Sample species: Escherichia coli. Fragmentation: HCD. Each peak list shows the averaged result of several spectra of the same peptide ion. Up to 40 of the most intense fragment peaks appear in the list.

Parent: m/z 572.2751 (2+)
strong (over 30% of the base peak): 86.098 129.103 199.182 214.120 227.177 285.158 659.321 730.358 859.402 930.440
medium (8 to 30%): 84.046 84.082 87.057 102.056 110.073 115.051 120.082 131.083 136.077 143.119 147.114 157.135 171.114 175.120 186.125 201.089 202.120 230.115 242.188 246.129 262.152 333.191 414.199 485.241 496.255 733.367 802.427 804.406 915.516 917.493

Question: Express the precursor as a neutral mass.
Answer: A neutral mass of 1142.536 Da follows from (m/z − 1.00728) × 2.

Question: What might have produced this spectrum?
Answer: {"(+43.01)-AVAEAYYASR": "99%"}

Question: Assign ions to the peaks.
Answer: 84.046 = immonium E-H2O | 87.057 = a_1 | 102.056 = immonium E | 115.051 = b_1 | 136.077 = immonium Y | 143.119 = internal-VA-CO | 171.114 = internal-VA | 175.120 = y_1 | 186.125 = a_2 | 201.089 = internal-AE | 214.120 = b_2 | 262.152 = y_2 | 285.158 = b_3 | 333.191 = y_3 | 414.199 = b_4 | 485.241 = b_5 | 496.255 = y_4 | 659.321 = y_5 | 730.358 = y_6 | 859.402 = y_7 | 930.440 = y_8

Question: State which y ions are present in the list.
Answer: y1, y2, y3, y4, y5, y6, y7 and y8.

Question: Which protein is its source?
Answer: Glycine--tRNA ligase alpha subunit (glyQ, P00960), residues 282 to 291.

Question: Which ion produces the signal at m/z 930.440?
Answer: m/z 930.440 is y_8: the last 8 residues (AEAYYASR), charge 1+.

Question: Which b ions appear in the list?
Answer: b1, b2, b3, b4 and b5.